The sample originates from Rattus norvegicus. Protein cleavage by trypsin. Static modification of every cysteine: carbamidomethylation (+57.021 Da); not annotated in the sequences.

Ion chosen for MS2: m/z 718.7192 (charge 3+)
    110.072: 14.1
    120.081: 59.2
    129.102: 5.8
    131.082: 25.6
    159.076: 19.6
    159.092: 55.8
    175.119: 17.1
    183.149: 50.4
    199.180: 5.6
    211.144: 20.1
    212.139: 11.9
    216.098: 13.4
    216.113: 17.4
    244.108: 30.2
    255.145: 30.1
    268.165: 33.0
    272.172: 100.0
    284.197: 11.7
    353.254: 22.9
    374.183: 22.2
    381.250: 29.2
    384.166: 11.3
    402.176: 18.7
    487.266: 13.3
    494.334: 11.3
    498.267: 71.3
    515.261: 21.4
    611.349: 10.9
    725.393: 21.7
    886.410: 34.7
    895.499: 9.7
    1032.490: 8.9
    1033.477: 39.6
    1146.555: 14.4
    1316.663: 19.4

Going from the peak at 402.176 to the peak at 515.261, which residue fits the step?
The step is 113.085; leucine or isoleucine (L/I) has residue mass 113.084 and matches it.

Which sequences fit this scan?
SAGWIIPIGLLFCN[Deamidated]LPEPR
Confidence in the match: 0.98

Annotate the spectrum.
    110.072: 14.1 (n/a)
    120.081: 59.2 (imm F)
    129.102: 5.8 (n/a)
    131.082: 25.6 (a2)
    159.076: 19.6 (b2)
    159.092: 55.8 (imm W)
    175.119: 17.1 (y1)
    183.149: 50.4 (internal IP-CO)
    199.180: 5.6 (n/a)
    211.144: 20.1 (internal IP)
    212.139: 11.9 (n/a)
    216.098: 13.4 (b3)
    216.113: 17.4 (internal GW-CO)
    244.108: 30.2 (internal GW)
    255.145: 30.1 (y2-NH3)
    268.165: 33.0 (internal PIG)
    272.172: 100.0 (y2)
    284.197: 11.7 (internal IGL)
    353.254: 22.9 (n/a)
    374.183: 22.2 (a4)
    381.250: 29.2 (internal IPIG)
    384.166: 11.3 (b4-H2O)
    402.176: 18.7 (b4)
    487.266: 13.3 (a5)
    494.334: 11.3 (internal PIGLL)
    498.267: 71.3 (y4)
    515.261: 21.4 (b5)
    611.349: 10.9 (y5)
    725.393: 21.7 (b7)
    886.410: 34.7 (y7)
    895.499: 9.7 (b9)
    1032.490: 8.9 (n/a)
    1033.477: 39.6 (y8)
    1146.555: 14.4 (y9)
    1316.663: 19.4 (y11)

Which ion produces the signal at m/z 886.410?
The identity of the m/z 886.410 peak is y7: the last 7 residues (CNLPEPR), charge 1+.

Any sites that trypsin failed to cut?
None.